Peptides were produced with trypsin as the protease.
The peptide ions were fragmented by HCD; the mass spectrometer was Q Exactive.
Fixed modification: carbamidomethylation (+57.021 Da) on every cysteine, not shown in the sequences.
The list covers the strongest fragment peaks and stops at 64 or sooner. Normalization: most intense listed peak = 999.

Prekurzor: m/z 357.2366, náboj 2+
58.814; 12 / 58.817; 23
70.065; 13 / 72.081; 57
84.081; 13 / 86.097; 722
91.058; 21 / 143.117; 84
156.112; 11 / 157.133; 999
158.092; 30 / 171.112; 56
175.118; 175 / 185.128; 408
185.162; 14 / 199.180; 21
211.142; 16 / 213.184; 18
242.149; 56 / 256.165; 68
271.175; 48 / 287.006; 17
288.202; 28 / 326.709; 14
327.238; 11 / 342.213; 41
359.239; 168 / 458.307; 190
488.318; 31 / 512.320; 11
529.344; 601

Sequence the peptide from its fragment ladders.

A precursor at m/z 357.2366 with charge 2+ means a neutral mass of 712.459 Da.

y series, read from the C-terminus, starting from water plus a proton (19.018):
y1 175.118: +156.100 = R
y2 288.202: +113.084 = L/I
y3 359.239: +71.037 = A
y4 458.307: +99.068 = V
y5 529.344: +71.037 = A
Step from the last y ion to MH+: 184.12 = a gap that fits A + L/I (order open)

Beginning at a proton (1.007), read the b ions from the N-terminus:
b2 185.128: +184.121 = a gap that fits A + L/I (order open)
b3 256.165: +71.037 = A

Result: {184.121}AVALR, incomplete where a mass is shown. L = Leu or Ile.

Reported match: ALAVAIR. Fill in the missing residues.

184.121 Da is AL, whose residues add up to 184.121.
The whole peptide comes to 712.460 Da, against 712.459 measured.

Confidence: 0.99
Peak labels: 72.08 [imm. V] | 86.10 [imm. L/I] | 143.12 [internal AV-CO] | 157.13 [a2] | 158.09 [y1-NH3] | 171.11 [internal AV] | 175.12 [y1] | 185.13 [b2] | 242.15 [internal AVA] | 256.17 [b3] | 271.18 [y2-NH3] | 288.20 [y2] | 342.21 [y3-NH3] | 359.24 [y3] | 458.31 [y4] | 512.32 [y5-NH3] | 529.34 [y5]